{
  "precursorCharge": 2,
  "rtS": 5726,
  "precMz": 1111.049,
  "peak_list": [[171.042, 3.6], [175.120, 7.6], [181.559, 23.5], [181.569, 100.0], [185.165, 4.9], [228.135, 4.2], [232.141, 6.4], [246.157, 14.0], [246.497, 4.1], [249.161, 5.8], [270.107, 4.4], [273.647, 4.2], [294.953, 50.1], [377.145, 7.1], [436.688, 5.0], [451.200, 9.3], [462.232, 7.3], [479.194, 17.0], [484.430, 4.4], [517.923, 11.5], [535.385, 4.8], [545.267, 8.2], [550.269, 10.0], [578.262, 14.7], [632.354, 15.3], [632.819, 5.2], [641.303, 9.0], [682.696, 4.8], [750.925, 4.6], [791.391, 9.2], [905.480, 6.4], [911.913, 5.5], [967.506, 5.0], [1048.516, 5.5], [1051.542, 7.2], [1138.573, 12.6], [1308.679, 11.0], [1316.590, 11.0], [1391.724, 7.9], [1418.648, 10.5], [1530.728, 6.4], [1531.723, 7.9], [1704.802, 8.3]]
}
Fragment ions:
y1: 175.120
y2: 246.157
y4: 462.232
y7: 791.391
y9: 1051.542
y10: 1138.573
y11: 1308.679
y12-CH4SO: 1391.724
a2: 249.161
Sequence: YLNDFLM[Oxidation]K[Acetyl]SFLTLDTDAR
Reliability: 90%
Elemental formula: C100H153N23O32S; Taxon: Saccharomyces cerevisiae; Precursor neutral mass: 2220.083 Da

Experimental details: Sample species: Saccharomyces cerevisiae. Sample conditions: material: cells; medium: medium lacking leucine and uracil. Proteolysis was carried out with trypsin. Setup: Orbitrap Eclipse, HCD.